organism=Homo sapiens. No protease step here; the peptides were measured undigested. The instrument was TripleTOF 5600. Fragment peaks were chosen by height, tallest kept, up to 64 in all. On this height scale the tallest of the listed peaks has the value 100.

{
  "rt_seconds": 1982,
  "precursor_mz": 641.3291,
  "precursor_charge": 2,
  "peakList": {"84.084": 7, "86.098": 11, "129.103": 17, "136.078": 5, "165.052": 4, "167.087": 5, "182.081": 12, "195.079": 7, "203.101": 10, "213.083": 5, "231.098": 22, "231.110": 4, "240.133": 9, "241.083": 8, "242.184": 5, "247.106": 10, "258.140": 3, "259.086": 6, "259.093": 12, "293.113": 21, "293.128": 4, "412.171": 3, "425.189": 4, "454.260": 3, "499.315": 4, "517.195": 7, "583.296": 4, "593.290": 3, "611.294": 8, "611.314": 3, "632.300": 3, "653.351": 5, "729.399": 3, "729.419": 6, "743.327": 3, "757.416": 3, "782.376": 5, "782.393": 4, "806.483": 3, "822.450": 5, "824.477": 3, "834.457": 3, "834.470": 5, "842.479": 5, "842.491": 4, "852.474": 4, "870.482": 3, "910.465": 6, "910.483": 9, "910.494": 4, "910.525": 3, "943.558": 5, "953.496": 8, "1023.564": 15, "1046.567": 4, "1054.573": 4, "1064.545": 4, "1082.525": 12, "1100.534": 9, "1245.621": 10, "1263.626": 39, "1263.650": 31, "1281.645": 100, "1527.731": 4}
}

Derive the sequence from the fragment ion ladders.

For precursor m/z 641.3291 and charge 2+: neutral mass 1280.644 Da.

We read the y series from the C-terminus, starting from water plus a proton (19.018):
y1 182.081: +163.063 = Y
y3 412.171: +230.090 = possibly E + T, or M + V (order not shown)
y5 653.351: +241.180 = possibly K + L/I (order not shown)
y6 782.393: +129.042 = E
y7 910.483: +128.090 = K
y8 1023.564: +113.081 = L/I
Remainder from the last y ion to MH+: 258.09 = possibly E + E

From the N-terminus, the b series, with one proton (1.007) as its origin:
b2 259.093: +258.086 = possibly E + E
b ion 757.416: +498.323 = a gap of unknown composition
b ion 870.482: +113.066 = L/I
MH+ - H2O - last b ion: 393.16 = a gap of unknown composition

The complement of y 653.351 lies 128.11 from b 757.416: K

The steps fix (258.086 Da)LKEKL(230.090 Da)Y, where a mass stands for residues that they leave open. L stands for leucine or isoleucine, which have the same mass.

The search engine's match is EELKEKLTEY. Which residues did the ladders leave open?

- EE: calculated 258.085, observed 258.086
- TE: calculated 230.090, observed 230.090
Whole peptide: calculated 1280.650 Da, measured 1280.644.

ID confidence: 0.99
Fragment annotation:
86.10 immonium L/I
136.08 immonium Y
182.08 y1
231.10 a2
241.08 b2-H2O
259.09 b2
293.11 y2-H2O
412.17 y3
611.29 b5-H2O
653.35 y5
757.42 b6
782.39 y6
852.47 b7-H2O
870.48 b7
910.48 y7
1023.56 y8